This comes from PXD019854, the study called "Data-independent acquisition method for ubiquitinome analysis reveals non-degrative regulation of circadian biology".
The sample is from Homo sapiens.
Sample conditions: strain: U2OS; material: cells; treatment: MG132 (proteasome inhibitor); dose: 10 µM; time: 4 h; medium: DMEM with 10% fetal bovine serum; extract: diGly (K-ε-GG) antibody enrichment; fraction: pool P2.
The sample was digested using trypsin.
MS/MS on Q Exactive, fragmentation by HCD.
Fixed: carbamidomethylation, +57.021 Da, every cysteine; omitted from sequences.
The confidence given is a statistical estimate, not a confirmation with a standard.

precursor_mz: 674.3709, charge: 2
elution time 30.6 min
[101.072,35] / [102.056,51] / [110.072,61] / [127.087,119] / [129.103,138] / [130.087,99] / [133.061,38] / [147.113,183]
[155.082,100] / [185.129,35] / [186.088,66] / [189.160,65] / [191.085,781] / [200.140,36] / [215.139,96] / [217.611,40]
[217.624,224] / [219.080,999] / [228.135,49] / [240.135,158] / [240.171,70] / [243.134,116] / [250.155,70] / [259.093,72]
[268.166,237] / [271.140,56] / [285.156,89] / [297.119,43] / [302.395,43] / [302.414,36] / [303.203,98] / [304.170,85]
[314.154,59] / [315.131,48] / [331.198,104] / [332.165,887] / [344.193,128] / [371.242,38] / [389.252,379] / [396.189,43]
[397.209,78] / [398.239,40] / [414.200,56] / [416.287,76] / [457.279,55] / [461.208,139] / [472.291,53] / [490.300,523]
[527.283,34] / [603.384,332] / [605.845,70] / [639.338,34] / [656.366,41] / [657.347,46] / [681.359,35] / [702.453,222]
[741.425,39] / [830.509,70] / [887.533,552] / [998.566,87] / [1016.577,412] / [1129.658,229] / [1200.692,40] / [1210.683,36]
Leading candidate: M[Oxidation]ALEGQVITK[GG]K (prob. 0.99)
Modified residues: oxidation on M1 and a diglycine remnant of ubiquitin on K10; Molecular formula: C57H102N16O19S; Theoretical neutral mass: 1346.7228 Da; Intensity explained: 82%; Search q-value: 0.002; Protein match: Teneurin-2 (TENM2, Q9NT68); Order taken from the database: none
Peak identities: b2 at 219.080; b3 at 332.165; a2 at 191.085; y7 at 887.533; y3 at 490.300; y8 at 1016.577; y2 at 389.252; y4 at 603.384; b3-CH4SO at 268.166; y9 at 1129.658; y5 at 702.453; y1 at 147.113; b4 at 461.208; y1-H2O at 129.103; TK[GG] internal at 344.193; LE internal at 243.134; b2-CH4SO at 155.082; y1-NH3 at 130.087; IT internal at 215.139; GQV internal at 285.156; y8-H2O at 998.566; a3 at 304.170; b4-CH4SO at 397.209; y6 at 830.509; GQ internal at 186.088; b3-H2O at 314.154; EGQV internal at 414.200; ITK[GG] internal at 457.279; y3-H2O at 472.291; imm(E) at 102.056; QV internal at 228.135; EGQ internal at 315.131; EGQ-H2O internal at 297.119; y10 at 1200.692; GQVI internal at 398.239; y2-H2O at 371.242; QV-CO internal at 200.140; b7-CH4SO at 681.359; imm(Q) at 101.072; AL internal at 185.129